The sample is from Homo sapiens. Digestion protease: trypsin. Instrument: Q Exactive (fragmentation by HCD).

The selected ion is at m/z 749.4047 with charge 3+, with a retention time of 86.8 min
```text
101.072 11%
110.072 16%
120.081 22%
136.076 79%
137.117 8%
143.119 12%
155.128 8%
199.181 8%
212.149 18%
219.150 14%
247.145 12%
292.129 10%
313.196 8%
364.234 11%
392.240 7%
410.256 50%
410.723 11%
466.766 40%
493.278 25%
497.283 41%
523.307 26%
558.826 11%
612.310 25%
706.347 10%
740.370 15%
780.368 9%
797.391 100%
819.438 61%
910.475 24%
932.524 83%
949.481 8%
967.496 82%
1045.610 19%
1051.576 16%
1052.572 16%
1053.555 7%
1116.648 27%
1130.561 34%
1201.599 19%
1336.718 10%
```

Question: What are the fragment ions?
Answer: y1 +K[+8.0142] = 155.128, y2 +G = 212.149, y3 +T = 313.196, y5 +SP = 497.283, y6 +D = 612.310, y7 +Q = 740.370, y8 +G = 797.391, y9 +I = 910.475, y10 +G = 967.496, y11 +Y = 1130.561, y12 +A = 1201.599, b3 +LIH = 364.234, b4 +E = 493.278, b4^2 = 247.145, b8 = 819.438, b9 +L = 932.524, b9^2 = 466.766, b10 +L = 1045.610, b10^2 = 523.307, b11 +A = 1116.648, b11^2 = 558.826, y1-H2O = 137.117, y4-H2O = 392.240, y8-NH3 = 780.368, y10-H2O = 949.481, a2 = 199.181, int. AYG = 292.129, immonium Q = 101.072, immonium H = 110.072, immonium Y = 136.076

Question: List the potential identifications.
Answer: LIHEPSAALLAYGIGQDSPTGK[+8.0142], confident, 99%

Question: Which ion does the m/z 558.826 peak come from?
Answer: For m/z 558.826, the assignment is b11^2: the first 11 residues (LIHEPSAALLA), charge 2+.